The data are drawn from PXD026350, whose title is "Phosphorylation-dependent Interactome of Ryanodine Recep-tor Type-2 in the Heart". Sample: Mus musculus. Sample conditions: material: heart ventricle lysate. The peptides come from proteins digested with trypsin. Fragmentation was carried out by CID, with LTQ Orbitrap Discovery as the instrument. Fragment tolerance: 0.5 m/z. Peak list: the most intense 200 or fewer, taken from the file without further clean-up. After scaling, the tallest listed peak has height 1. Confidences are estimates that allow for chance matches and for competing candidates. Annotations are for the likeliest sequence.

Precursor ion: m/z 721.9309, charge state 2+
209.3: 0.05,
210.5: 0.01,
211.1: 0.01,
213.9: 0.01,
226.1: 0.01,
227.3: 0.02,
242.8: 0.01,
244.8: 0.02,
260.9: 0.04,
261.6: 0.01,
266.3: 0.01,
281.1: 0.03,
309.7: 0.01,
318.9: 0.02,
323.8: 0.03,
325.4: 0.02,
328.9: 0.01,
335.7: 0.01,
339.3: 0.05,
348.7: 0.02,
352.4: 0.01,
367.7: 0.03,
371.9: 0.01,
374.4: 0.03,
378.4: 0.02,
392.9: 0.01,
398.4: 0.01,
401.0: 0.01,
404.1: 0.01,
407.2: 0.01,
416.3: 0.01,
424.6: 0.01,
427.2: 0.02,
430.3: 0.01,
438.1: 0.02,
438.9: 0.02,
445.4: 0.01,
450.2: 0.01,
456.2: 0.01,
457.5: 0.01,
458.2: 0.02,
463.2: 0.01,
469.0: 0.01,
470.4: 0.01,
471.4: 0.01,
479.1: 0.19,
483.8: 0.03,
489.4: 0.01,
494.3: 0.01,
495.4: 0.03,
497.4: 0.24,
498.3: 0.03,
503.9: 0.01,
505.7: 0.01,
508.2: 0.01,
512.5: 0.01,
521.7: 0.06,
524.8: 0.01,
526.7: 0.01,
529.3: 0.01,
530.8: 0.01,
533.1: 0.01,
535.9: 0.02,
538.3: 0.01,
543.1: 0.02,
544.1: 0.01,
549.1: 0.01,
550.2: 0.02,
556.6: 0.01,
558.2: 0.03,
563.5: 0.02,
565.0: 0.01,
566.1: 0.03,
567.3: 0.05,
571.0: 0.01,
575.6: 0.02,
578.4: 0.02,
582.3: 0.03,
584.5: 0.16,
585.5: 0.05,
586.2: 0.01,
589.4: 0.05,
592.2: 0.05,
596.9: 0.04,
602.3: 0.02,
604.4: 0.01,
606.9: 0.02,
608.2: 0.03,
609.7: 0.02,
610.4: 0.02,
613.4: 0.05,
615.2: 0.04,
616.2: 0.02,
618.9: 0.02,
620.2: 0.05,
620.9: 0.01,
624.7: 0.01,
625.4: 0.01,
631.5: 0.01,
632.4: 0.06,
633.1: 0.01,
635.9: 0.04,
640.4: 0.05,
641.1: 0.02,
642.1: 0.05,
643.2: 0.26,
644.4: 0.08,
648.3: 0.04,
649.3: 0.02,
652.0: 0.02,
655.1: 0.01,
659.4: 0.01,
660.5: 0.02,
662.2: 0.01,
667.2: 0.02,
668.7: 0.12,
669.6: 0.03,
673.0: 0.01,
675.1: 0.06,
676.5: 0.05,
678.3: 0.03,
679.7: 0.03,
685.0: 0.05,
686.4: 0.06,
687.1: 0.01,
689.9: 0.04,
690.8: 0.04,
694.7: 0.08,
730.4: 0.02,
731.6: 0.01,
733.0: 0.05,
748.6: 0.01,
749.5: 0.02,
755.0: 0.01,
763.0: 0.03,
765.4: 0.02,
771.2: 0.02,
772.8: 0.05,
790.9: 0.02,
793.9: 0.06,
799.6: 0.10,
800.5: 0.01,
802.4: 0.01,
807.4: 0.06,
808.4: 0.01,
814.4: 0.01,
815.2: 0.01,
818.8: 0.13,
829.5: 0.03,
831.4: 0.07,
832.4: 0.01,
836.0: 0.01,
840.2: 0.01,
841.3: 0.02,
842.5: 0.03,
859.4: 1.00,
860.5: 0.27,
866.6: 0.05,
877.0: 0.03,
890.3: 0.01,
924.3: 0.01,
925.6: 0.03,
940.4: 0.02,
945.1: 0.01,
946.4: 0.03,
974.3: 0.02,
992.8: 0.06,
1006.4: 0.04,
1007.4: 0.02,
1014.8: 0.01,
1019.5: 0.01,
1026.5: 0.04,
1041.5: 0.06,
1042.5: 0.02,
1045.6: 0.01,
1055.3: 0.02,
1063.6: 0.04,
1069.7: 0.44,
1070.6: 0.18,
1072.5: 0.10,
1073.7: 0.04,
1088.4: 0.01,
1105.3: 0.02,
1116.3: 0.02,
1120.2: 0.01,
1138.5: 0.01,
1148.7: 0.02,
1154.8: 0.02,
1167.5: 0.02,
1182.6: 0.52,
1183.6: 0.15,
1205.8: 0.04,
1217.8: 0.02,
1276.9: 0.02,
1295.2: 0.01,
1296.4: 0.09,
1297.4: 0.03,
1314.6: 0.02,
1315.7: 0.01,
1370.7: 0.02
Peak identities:
mz,ion
374.4,y3 +INK
584.5,y5 +PI
799.6,y7 +SQ
497.4,b4
859.4,b7 +FSQ
1069.7,b9 +PI
1182.6,b10 +I
842.5,b7-NH3
479.1,b4-H2O or b8++
498.3,b4 isotope
585.5,y5 isotope
800.5,y7 isotope
860.5,b7 isotope
1070.6,b9 isotope
1183.6,b10 isotope
Peptide call: (cam)-RLAVFSQPIINK - 80%